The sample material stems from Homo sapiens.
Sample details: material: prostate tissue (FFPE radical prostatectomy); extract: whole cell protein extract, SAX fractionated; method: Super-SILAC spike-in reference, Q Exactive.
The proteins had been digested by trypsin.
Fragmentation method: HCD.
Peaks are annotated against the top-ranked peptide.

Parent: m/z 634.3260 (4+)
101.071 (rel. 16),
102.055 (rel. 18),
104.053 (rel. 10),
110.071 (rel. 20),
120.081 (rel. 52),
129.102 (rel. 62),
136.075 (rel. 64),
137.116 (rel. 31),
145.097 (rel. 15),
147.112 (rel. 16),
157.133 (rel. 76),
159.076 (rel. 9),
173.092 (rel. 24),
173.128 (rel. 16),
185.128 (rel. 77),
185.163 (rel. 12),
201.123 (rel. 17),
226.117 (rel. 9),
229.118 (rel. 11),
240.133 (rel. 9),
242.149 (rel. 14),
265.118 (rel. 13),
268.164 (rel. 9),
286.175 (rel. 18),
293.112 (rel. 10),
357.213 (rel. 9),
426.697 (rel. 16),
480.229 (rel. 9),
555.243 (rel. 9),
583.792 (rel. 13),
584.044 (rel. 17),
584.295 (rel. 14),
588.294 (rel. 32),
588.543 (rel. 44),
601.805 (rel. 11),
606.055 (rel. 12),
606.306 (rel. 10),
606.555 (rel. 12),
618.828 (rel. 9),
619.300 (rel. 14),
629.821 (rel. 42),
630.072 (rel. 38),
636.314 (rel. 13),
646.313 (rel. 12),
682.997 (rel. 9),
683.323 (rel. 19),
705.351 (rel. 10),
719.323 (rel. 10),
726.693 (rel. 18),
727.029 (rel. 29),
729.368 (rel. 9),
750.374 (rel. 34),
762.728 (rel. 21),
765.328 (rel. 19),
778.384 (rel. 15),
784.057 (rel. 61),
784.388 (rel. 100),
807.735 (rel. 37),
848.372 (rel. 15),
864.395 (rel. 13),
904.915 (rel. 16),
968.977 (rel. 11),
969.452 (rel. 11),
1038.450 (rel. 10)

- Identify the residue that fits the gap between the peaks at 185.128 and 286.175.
  The two peaks differ by 101.047; this matches threonine (T), residue mass 101.048.

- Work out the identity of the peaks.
  101.071 = imm Q, 102.055 = imm E, 104.053 = imm M, 129.102 = y1-H2O, 147.112 = y1, 157.133 = a2, 185.128 = b2, 268.164 = b3-H2O, 286.175 = b3, 357.213 = b4, 426.697 = y7 2+, 555.243 = y10 2+, 588.294 = y21 4+, 588.543 = y21 4+ iso1, 606.055 = y22 4+, 606.306 = y22 4+ iso1, 606.555 = y22 4+ iso2, 619.300 = y11 2+, 629.821 = prec-H2O 4+, 630.072 = prec-NH3 4+, 636.314 = y5, 646.313 = y17 3+, 726.693 = y19 3+, 727.029 = y19 3+ iso1, 750.374 = y20 3+, 784.057 = y21 3+, 784.388 = y21 3+ iso1, 807.735 = y22 3+, 848.372 = y15 2+, 904.915 = y16 2+, 968.977 = y17 2+, 1038.450 = y9

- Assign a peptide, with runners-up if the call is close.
  #1 LATALQKLEEAEKAADESERGM(+15.99)K: firm, 99%